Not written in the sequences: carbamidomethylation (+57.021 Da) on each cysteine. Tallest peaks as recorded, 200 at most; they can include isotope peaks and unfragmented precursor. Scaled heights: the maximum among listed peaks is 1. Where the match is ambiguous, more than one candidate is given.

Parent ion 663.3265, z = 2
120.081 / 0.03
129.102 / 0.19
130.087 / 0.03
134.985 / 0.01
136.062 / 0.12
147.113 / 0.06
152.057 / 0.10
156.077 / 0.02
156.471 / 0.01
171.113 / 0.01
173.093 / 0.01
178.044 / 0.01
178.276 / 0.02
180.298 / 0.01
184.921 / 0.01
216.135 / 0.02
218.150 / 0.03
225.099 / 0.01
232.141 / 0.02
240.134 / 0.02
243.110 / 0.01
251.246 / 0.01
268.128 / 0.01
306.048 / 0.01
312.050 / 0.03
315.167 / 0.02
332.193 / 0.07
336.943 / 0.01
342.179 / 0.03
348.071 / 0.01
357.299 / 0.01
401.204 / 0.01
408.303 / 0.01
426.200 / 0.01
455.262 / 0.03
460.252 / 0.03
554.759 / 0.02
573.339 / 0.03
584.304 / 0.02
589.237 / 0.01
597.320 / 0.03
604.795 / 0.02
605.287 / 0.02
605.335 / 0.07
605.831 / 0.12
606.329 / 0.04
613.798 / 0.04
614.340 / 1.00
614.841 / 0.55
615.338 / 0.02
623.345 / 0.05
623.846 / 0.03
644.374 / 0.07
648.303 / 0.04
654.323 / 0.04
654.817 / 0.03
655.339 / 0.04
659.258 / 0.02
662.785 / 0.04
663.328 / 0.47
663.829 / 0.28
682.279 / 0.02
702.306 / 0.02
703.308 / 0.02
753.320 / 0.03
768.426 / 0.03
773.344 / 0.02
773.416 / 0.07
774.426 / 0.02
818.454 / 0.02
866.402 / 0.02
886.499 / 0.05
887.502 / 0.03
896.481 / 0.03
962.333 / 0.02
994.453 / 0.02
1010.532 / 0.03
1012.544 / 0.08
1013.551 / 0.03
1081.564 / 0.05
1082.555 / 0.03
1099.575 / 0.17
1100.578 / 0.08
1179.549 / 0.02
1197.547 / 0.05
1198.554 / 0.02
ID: KSGS[+79.9663]LEALQNAK [0.98]
Modifications: phosphorylation on S4; Formula: C52H93N16O22P; Theoretical neutral mass: 1324.6388 Da; Bond coverage: 10 of 11; Order taken from the database: G3-S4
Assigned peaks:
614.34	prec-H3PO4++
614.84	prec-H3PO4++ 13C
663.33	prec++
663.83	prec++ 13C
129.10	y(1)-H2O+
1099.58	y(11)-H3PO4+
1012.54	y(10)-H3PO4+
1100.58	y(11)-H3PO4+ 13C
773.42	y(7)+
332.19	y(3)+
644.37	y(6)+
147.11	y(1)+
1081.56	b(11)-H3PO4+
1197.55	y(11)+
886.50	y(8)+
654.32	prec-H2O++
655.34	b(7)-H3PO4+
654.82	prec-NH3++
460.25	y(4)+
768.43	b(8)-H3PO4+
218.15	y(2)+
342.18	b(4)-H3PO4+
1082.56	b(11)-H3PO4+ 13C
1013.55	y(10)-H3PO4+ 13C
455.26	b(5)-H3PO4+
573.34	y(5)+
887.50	y(8)+ 13C
896.48	b(9)-H3PO4+
1010.53	b(10)-H3PO4+
753.32	b(7)+
130.09	y(1)-NH3+
584.30	b(6)-H3PO4+
1198.55	y(11)+ 13C
615.34	prec-H3PO4++ 13C2
315.17	y(3)-NH3+
994.45	b(9)+
1179.55	b(11)+
216.14	b(2)+
554.76	b(10)++
866.40	b(8)+
774.43	y(7)+ 13C
682.28	b(6)+
243.11	internal QN

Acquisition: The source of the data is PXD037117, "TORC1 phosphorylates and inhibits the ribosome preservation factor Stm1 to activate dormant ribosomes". Organisms in this study: Saccharomyces cerevisiae and Homo sapiens. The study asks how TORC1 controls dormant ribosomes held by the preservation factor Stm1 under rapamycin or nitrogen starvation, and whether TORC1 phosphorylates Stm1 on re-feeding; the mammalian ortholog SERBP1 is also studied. Recorded for this sample: extract: phosphopeptides (Fe(III)-IMAC enrichment). Instrument | Orbitrap Fusion Lumos.